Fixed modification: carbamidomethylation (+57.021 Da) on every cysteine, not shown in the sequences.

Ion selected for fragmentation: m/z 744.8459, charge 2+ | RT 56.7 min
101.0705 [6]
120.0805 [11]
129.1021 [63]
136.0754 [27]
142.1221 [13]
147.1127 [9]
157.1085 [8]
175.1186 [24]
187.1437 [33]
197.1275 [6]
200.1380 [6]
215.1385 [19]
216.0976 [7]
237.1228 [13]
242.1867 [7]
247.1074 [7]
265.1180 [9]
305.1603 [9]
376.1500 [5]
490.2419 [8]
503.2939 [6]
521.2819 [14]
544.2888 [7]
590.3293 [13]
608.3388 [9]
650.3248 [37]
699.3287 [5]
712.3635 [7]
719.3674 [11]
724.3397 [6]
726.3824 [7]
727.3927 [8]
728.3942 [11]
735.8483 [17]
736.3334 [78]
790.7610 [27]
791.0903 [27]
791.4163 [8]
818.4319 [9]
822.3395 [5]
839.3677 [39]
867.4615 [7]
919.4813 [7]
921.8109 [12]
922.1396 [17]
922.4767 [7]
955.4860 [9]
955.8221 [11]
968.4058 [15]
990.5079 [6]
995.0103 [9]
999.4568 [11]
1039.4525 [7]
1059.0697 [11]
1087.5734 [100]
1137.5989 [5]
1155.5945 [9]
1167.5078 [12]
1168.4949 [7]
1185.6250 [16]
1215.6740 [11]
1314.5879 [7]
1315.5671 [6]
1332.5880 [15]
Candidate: RFGESFDEAQFR - confident, 99%
PTMs: none | Elemental formula: C66H93N19O21 | Calculated mass: 1487.6793 Da | Precursor mass error: -1.4 ppm | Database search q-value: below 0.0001 | Precursor neutral mass: 1487.677 Da
Interpreted peaks: imm(Q) 101.0705, imm(F) 120.0805, y1-18 157.1085, y1 175.1186, y2-17 305.1603, b4 490.2419, y4 521.2819, y5 650.3248, b6 724.3397, precursor-18^2+ 735.8483, precursor-17^2+ 736.3334, b7-17 822.3395, b7 839.3677, b8 968.4058, y8 999.4568, b9 1039.4525, b10 1167.5078, y10-17 1168.4949, b11 1314.5879, y11-17 1315.5671, y11 1332.5880
Probably co-isolated: ITYTEPGVKGDTATNTLKPATVESGATVR, charge 4, m/z 745.14; its peaks: b2 215.1385, y5 503.2939, y6 590.3293, y7 719.3674, y8 818.4319, y9 919.4813, y11 1087.5734, y12 1215.6740

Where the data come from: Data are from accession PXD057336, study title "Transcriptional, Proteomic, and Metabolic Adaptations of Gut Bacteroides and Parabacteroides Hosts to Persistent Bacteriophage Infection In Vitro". Digest: trypsin. Tandem mass spectra were obtained on Orbitrap Exploris 480 by means of HCD fragmentation.